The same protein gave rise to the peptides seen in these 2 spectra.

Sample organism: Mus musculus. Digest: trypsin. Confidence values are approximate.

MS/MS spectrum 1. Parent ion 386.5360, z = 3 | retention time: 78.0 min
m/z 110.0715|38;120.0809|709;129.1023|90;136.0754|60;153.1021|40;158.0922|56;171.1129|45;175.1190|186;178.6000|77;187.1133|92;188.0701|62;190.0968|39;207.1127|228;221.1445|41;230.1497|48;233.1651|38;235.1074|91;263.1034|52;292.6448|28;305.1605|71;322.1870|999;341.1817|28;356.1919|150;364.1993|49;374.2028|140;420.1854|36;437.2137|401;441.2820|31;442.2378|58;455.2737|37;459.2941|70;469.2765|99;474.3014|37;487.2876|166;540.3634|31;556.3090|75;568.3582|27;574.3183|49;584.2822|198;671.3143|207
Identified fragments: 175.12 -> y1, 322.19 -> y2, 437.21 -> y3, 584.28 -> y4, 292.64 -> y4²⁺, 671.31 -> y5, 230.15 -> b2, 374.20 -> b4, 487.29 -> b5, 574.32 -> b6, 158.09 -> y1-NH3, 305.16 -> y2-NH3, 420.19 -> y3-NH3, 356.19 -> b4-H2O, 178.60 -> b4-H2O²⁺, 469.28 -> b5-H2O, 556.31 -> b6-H2O, 459.29 -> a5, 207.11 -> int. SF-CO, 235.11 -> int. SF, 263.10 -> int. FD, 120.08 -> immonium F
Potential peptides:
#1 KTGSISFDFR, very high, 99%

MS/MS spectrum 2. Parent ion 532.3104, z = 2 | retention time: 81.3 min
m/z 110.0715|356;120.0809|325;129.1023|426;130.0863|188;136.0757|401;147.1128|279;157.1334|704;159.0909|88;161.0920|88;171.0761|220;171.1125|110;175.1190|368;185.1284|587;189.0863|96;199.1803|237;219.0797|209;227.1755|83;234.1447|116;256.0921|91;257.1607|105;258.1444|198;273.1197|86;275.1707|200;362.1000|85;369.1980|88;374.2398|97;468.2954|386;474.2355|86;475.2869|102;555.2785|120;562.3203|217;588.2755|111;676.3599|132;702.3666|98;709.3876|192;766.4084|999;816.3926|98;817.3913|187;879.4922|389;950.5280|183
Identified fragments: 147.11 -> y1, 275.17 -> y2, 374.24 -> y3, 475.29 -> y4, 562.32 -> y5, 709.39 -> y6, 766.41 -> y7, 879.49 -> y8, 950.53 -> y9, 185.13 -> b2, 129.10 -> y1-H2O, 130.09 -> y1-NH3, 257.16 -> y2-H2O, 258.14 -> y2-NH3, 157.13 -> a2, 161.09 -> int. ST-CO, 171.08 -> int. ST-H2O, 171.11 -> int. IG, 189.09 -> int. ST, 120.08 -> immonium F
Potential peptides:
#1 LAIGFSTVQK, very high, 99%

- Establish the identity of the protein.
  Neurexin-1 (Nrxn1, Q9CS84).